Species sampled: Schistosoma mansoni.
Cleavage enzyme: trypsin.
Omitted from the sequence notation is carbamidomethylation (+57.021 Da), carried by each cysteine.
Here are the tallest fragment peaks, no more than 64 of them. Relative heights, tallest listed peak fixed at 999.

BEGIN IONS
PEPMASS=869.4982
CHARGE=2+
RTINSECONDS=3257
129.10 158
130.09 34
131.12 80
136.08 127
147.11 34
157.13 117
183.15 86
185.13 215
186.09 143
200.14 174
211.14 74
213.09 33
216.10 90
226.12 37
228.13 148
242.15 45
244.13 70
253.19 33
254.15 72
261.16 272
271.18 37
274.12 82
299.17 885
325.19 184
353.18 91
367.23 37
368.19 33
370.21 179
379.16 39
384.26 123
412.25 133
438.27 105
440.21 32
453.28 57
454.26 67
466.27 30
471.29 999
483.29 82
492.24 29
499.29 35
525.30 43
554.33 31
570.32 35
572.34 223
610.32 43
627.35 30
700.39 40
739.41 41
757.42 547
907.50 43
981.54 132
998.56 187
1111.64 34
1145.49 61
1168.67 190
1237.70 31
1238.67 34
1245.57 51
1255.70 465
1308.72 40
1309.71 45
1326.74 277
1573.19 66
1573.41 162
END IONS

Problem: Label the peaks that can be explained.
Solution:
147.11	y1
261.16	y2
471.29	y4
572.34	y5
700.39	y6
757.42	y7
998.56	y9
1111.64	y10
1168.67	y11
1255.70	y12
1326.74	y13
185.13	b2
299.17	b3
412.25	b4
483.29	b5
570.32	b6
627.35	b7
129.10	y1-H2O
130.09	y1-NH3
244.13	y2-NH3
453.28	y4-H2O
454.26	y4-NH3
554.33	y5-H2O
739.41	y7-H2O
981.54	y9-NH3
1237.70	y12-H2O
1238.67	y12-NH3
1308.72	y13-H2O
1309.71	y13-NH3
466.27	b5-NH3
610.32	b7-NH3
157.13	a2
271.18	a3
384.26	a4
183.15	internal-PI-CO
186.09	internal-AN
200.14	internal-NL-CO
211.14	internal-PI
216.10	internal-ASG
228.13	internal-NL
242.15	internal-LQ
325.19	internal-PIN
370.21	internal-ANLA

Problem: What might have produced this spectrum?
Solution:
- IANLASGLQIGQTPINK: almost certain, 99%

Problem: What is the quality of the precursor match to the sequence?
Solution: The calculated m/z comes out at 869.4965, for an error of +1.9 ppm.

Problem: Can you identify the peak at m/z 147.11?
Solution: The ion y1 gives the peak at m/z 147.11; it corresponds to the last residue (K), charge 1+.

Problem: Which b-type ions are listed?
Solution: b2, b3, b4, b5, b6 and b7.

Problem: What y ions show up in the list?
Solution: y1, y2, y4, y5, y6, y7, y9, y10, y11, y12 and y13.